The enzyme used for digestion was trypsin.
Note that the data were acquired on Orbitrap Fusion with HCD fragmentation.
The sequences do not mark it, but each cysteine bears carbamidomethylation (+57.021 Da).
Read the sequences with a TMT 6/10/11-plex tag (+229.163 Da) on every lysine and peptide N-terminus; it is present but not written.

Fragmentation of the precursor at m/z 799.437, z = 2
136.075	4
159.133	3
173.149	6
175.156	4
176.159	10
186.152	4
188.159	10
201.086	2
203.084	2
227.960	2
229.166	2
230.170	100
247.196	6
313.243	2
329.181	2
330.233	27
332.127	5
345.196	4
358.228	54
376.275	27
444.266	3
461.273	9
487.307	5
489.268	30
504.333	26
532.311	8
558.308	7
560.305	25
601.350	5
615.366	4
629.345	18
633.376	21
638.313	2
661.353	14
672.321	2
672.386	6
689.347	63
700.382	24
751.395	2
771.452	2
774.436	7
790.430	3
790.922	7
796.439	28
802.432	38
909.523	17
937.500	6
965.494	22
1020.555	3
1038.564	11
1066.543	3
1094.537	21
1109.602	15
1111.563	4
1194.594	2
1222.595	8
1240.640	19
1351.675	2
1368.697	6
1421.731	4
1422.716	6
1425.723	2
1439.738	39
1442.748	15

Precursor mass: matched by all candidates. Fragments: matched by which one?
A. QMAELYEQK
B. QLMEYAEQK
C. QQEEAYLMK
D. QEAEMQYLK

The answer is A, QMAELYEQK. Matched b and y fragment ions: 16 for A, 8 for B, 4 for C and 5 for D.

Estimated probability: 0.99
Assigned peaks:
376.275: y1
504.333: y2
633.376: y3
796.439: y4
909.523: y5
1038.564: y6
1109.602: y7
1240.640: y8
358.228: b1
489.268: b2
560.305: b3
689.347: b4
802.432: b5
965.494: b6
1094.537: b7
1222.595: b8
487.307: y2-NH3
615.366: y3-H2O
1020.555: y6-H2O
672.321: b4-NH3
330.233: a1
461.273: a2
532.311: a3
661.353: a4
774.436: a5
937.500: a6
1066.543: a7
1194.594: a8
790.430: prec-H2O(2+)
790.922: prec-NH3(2+)
201.086: int AE
203.084: int MA
332.127: int MAE
136.075: immonium Y
230.170: tag ion